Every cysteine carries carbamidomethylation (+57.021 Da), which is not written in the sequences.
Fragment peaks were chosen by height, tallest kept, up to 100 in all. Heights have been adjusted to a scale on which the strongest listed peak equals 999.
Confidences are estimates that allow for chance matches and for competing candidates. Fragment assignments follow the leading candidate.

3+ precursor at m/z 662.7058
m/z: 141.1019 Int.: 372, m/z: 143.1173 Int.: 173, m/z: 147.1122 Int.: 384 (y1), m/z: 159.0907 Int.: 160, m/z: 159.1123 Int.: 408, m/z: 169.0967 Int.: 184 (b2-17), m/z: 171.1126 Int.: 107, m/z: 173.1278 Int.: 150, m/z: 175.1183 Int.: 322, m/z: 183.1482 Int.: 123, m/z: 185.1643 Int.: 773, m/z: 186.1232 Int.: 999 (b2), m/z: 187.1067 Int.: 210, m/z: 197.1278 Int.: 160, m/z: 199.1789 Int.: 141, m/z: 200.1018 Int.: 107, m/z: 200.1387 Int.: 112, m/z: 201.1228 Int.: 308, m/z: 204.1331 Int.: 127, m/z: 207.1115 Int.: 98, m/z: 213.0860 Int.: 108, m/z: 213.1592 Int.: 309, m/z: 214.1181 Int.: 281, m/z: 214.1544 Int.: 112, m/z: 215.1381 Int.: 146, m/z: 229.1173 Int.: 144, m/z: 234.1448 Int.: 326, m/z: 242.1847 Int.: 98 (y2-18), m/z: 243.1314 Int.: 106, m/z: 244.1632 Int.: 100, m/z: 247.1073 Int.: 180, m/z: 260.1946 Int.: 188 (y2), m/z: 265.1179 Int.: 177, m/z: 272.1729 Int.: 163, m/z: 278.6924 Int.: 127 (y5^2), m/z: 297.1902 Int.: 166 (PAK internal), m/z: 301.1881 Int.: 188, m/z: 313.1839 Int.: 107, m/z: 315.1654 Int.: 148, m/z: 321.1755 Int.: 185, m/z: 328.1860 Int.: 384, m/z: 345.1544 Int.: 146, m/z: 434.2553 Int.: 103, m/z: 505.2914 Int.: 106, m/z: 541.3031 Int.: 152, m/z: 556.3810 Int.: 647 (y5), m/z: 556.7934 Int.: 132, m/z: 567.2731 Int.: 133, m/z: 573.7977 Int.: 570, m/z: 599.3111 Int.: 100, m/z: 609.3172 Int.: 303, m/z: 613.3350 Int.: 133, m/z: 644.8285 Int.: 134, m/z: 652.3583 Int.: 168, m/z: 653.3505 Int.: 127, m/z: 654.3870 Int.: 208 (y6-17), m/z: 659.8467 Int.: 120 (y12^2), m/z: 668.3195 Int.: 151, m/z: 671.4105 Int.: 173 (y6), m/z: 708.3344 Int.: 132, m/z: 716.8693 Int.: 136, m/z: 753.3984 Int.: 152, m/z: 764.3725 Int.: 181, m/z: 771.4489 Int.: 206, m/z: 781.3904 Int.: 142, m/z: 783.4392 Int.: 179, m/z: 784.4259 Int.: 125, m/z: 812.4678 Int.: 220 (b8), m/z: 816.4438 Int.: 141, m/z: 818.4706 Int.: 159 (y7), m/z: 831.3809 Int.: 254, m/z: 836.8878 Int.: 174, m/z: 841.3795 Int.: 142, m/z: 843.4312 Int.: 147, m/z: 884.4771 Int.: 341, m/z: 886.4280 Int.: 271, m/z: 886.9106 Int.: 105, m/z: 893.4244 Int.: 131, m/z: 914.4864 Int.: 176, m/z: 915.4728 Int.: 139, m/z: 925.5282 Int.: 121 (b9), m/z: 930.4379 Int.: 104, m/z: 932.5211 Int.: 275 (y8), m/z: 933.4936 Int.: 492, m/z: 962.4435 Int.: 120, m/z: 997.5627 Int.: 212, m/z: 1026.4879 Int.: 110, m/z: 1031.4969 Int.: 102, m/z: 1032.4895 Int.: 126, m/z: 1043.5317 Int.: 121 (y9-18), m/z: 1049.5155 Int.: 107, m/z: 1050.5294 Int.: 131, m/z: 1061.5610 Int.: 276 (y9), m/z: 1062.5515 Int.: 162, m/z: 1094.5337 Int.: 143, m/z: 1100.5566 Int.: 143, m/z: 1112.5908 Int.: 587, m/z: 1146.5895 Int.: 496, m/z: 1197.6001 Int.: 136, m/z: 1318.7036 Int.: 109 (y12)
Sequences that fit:
#1 GKQQLISGIENFDPAKLK: 99%
Modifications: none | Elemental formula: C89H148N24O27 | Theoretical neutral mass: 1985.0946 Da | Mass error: +0.5 ppm | Explained intensity: 22% | Cleavages seen: 10 of 17 | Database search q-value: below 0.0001 | Taxon: Nasonia vitripennis | Residues whose order the peaks leave open: G1-K2, Q3-I6, S7-G8, P14-K16

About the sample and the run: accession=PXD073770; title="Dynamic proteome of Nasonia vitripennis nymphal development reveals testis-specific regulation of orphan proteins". The material is from Nasonia vitripennis. Proteins were cut into peptides with trypsin. Data were collected on Q Exactive HF.